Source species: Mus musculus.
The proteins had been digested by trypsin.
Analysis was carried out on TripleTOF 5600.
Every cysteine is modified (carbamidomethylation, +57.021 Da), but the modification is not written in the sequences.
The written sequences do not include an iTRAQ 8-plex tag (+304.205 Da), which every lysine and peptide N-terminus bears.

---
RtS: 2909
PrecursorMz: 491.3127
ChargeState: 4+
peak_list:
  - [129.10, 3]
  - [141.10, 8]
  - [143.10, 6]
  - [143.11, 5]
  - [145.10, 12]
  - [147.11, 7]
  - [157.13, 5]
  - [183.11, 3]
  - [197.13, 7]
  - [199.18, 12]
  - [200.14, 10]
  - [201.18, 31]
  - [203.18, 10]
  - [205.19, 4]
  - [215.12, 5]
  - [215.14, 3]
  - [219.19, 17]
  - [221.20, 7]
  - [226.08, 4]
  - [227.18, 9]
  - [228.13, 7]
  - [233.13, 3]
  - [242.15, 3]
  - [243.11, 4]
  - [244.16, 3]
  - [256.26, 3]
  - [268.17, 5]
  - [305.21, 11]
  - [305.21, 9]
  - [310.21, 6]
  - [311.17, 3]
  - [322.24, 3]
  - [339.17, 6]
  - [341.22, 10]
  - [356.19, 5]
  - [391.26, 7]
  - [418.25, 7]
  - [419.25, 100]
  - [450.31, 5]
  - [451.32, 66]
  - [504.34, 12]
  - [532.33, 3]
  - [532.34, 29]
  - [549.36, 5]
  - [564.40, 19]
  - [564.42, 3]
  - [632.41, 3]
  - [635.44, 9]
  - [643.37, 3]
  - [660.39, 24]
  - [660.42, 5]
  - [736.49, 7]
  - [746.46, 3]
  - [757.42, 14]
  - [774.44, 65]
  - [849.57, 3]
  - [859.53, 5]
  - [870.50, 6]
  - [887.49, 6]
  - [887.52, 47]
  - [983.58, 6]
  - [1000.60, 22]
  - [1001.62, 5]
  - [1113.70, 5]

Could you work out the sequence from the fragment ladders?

Since the precursor at m/z 491.3127 has charge 4+, its neutral mass is 1961.222 Da.

y ladder from the C-terminus, baseline water + proton = 19.018:
y1 451.32: +432.30 = K(+304.21)
y2 564.40: +113.08 = L/I
y3 635.44: +71.04 = A
y4 736.49: +101.05 = T
y5 849.57: +113.08 = L/I
Gap from the last y ion to MH+: 1112.66 = a gap, left open

b series, reading in from the N-terminus, initial value a proton (1.007):
b1 419.25: +418.24 = N with the terminal +304.21
b2 532.34: +113.09 = L/I
b3 660.39: +128.05 = Q
b4 774.44: +114.05 = N
b5 887.52: +113.08 = L/I
b6 1000.60: +113.08 = L/I
b7 1113.70: +113.10 = L/I

The match is the peptide NLQNLLILTAIK. Its calculated mass is 1961.250 Da. Telling L from I takes more than these masses.

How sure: 90%
Explained peaks: b1 419.25; y1 451.32; b4 774.44; b5 887.52; b2 532.34; b3 660.39; b6 1000.60; y2 564.40; b4-NH3 757.42; int LL-CO 199.18; a2 504.34; intact tag 305.21; int NL-CO 200.14; y3 635.44; int LL 227.18; int NL 228.13; a1 391.26; y4 736.49; b6-NH3 983.58; b5-NH3 870.50; int LQN 356.19; a5 859.53; b7 1113.70; int QN 243.11; int LQ 242.15; y5 849.57; a3 632.41; b3-NH3 643.37